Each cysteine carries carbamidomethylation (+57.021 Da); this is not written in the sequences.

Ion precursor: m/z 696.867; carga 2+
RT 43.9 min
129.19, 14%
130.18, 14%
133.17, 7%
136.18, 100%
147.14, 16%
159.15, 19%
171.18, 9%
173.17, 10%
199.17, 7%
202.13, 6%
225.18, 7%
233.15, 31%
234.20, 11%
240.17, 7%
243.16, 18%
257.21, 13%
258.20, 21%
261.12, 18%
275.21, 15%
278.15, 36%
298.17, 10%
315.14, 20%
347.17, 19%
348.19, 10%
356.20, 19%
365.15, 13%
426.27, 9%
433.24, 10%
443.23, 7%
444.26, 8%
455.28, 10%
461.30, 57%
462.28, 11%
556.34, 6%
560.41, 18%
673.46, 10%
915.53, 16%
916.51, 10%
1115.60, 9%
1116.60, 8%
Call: YNSLNQLVWQK
Assignment confidence: confident
Modifications: none | Calculated mass: 1391.7197 Da | Explained intensity: 51% | Bond coverage: 8 of 10 | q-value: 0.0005 | Observed mass: 1391.719 Da
Marked peaks:
129.19  y1-H2O
147.14  y1
159.15  imm(W)
257.21  y2-H2O
258.20  y2-NH3
261.12  b2-NH3
275.21  y2
278.15  b2
347.17  b3-H2O
365.15  b3
443.23  y3-H2O
444.26  y3-NH3
461.30  y3
462.28  y3 iso1
560.41  y4
673.46  y5
915.53  y7
916.51  y7 iso1
1115.60  y9
1116.60  y9 iso1

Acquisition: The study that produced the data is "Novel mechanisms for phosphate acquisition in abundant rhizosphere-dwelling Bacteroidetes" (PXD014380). The sample was prepared from Flavobacterium sp. 316. Sample conditions: strain: DSM2064 (UW101); treatment: phosphate replete; dose: 1.4 mM KH2PO4; medium: Minimal A medium with glucose. Protein cleavage by trypsin. Instrument used: Orbitrap Fusion ETD. MS2 resolution: low (0.5 m/z tolerance).